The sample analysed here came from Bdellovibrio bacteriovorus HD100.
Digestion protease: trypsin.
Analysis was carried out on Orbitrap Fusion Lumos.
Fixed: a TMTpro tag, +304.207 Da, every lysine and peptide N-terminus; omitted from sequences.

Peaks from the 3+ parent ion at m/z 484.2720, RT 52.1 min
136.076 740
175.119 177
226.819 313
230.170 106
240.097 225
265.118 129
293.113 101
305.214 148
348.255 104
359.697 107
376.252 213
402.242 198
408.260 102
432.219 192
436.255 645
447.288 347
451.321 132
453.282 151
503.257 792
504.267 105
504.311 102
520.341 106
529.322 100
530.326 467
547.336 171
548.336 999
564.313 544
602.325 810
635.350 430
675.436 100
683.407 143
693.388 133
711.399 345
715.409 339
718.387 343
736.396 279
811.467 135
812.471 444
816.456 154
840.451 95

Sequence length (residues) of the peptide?
The peptide is 10 residues long.

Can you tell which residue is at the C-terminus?
Arginine (R)

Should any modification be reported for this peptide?
No, none to report.

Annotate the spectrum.
175.119: y1 +R
432.219: y3 +QE
503.257: y4 +A
602.325: y5 +V
715.409: y6 +L
816.456: y7 +T
436.255: b1 +M
564.313: b2 +Q
635.350: b3 +A
736.396: b4 +T
718.387: b4-H2O
408.260: a1
305.214: whole tag

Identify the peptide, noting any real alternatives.
MQATLVAQER
Confidence: secure, 99%

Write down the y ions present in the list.
y1, y3, y4, y5, y6 and y7.

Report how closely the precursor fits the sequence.
Taking 484.2718 as the calculated m/z, the error equals +0.5 ppm.

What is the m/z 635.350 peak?
m/z 635.350, ion b3, the first 3 residues (MQA), charge 1+.